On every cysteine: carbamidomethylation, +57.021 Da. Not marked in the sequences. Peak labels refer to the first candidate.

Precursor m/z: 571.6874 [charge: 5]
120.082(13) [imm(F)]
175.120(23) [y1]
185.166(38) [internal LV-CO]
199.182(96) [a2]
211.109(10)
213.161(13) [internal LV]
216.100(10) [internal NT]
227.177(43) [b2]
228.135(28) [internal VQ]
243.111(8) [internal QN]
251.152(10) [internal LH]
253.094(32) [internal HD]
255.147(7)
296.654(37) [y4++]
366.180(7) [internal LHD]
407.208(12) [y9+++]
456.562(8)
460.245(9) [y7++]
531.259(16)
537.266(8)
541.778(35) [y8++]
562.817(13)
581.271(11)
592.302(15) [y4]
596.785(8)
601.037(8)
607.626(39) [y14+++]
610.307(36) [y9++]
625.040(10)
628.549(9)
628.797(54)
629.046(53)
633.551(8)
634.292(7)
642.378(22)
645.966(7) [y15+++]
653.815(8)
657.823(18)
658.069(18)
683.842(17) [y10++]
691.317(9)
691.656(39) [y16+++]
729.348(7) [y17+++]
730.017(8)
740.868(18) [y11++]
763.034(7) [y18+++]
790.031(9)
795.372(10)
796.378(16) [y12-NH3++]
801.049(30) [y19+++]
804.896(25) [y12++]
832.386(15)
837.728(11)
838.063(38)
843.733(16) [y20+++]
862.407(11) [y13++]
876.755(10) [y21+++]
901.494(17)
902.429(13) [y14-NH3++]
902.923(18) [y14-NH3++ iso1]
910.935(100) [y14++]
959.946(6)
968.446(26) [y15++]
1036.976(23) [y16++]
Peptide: ILVQNTLHDPDQNFHYVIDCTRR
Confidence: near certain, 99%
Next best: none
Monoisotopic mass: 2853.3980 Da
Share of listed intensity explained: 68%
Cleavages seen: 17 of 22
Organism: Trichoplusia ni

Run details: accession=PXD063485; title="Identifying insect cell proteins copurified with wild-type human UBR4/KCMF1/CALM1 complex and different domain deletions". Sampled organism(s): Trichoplusia ni. Sample details: strain: High Five cells; material: purified recombinant human UBR4/KCMF1/CALM1 complex with copurified insect proteins; extract: HisTrap affinity and size-exclusion purification. Digestion enzyme: trypsin. Tandem mass spectra were obtained on Orbitrap Exploris 480 by means of HCD fragmentation.